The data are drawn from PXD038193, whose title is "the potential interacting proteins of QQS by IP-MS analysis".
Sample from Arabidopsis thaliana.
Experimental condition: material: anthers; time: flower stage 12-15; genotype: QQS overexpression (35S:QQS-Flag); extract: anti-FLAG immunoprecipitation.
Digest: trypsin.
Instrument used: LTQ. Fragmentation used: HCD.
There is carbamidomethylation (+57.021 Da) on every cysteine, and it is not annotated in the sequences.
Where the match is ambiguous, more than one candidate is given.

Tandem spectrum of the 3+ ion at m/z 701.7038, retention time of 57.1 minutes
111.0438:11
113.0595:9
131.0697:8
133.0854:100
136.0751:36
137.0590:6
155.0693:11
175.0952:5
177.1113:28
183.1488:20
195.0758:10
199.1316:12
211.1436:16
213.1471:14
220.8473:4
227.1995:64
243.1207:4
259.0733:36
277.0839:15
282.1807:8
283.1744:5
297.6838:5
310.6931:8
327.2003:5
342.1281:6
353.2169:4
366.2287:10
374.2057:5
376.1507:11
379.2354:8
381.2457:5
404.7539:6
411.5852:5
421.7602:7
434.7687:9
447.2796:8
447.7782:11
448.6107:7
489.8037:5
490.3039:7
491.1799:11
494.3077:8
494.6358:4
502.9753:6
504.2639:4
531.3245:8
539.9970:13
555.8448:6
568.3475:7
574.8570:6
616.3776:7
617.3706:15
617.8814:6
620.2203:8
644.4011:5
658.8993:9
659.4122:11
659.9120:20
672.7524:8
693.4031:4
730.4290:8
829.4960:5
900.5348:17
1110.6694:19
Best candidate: [Acetyl]-SM[Oxidation]VDEPLYPIAVLIDELK - 99%
Mods: acetylation on the N-terminus and oxidation on M2
Elemental formula: C96H155N19O31S
Error: +1.8 ppm
Intensity explained: 26%
Backbone bonds with an ion: 9 of 17
Neutral mass: 2102.090 Da
Residues the ladder does not order: S1-M2, P6-Y8, P9-I10, D15-K18
Peak annotations: 136.0751 = imm Y | 259.0733 = b2-H2O | 277.0839 = b2 | 282.1807 = int(PIA) | 342.1281 = int(DEP) | 374.2057 = int(PLY) | 376.1507 = b3 | 381.2457 = int(PIAV) | 491.1799 = b4 | 504.2639 = y4 | 555.8448 = y10²⁺ | 620.2203 = b5 | 730.4290 = y6 | 829.4960 = y7 | 900.5348 = y8 | 1110.6694 = y10